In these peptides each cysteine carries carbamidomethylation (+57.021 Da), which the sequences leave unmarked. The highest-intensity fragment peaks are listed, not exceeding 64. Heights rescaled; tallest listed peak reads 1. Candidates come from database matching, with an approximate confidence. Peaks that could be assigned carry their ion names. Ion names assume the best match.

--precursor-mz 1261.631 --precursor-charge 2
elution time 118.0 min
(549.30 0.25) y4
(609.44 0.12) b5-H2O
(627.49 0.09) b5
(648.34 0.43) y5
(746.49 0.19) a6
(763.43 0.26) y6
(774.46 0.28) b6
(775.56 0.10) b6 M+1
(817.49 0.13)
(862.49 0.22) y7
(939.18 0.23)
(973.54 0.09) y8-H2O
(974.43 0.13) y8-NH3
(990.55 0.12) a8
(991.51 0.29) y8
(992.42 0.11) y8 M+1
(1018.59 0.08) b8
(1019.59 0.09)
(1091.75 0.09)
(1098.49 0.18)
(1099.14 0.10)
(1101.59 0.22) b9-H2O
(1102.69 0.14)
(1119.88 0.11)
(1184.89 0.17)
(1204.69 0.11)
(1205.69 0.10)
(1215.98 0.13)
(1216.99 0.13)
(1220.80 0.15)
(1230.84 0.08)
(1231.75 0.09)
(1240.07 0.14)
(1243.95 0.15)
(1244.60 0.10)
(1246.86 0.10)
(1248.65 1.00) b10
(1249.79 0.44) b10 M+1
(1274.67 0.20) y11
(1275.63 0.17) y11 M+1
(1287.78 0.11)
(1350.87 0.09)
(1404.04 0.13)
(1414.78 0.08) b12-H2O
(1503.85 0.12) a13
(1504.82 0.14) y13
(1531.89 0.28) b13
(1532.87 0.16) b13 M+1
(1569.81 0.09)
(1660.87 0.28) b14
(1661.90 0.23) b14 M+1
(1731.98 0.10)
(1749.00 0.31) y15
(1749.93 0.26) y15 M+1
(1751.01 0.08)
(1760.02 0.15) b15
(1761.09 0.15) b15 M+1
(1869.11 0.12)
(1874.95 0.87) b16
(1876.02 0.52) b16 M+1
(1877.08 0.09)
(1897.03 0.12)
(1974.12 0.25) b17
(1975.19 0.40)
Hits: {"LR[+10.0083]PSYFPFTEPSVEVDVSCFK[+8.0142]": "90%"}
Theoretical neutral mass: 2521.2318 Da
Bond coverage: 9 of 20
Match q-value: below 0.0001
Protein: Phenylalanine--tRNA ligase alpha subunit (pheS, A6QG39)

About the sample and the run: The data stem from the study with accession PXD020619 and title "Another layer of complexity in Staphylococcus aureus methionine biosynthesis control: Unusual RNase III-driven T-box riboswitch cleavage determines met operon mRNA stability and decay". Source organism: Staphylococcus aureus subsp. aureus str. Newman. Proteolysis was carried out with trypsin. Fragmentation method: CID. The fragment scans are low resolution (about ±0.5 m/z).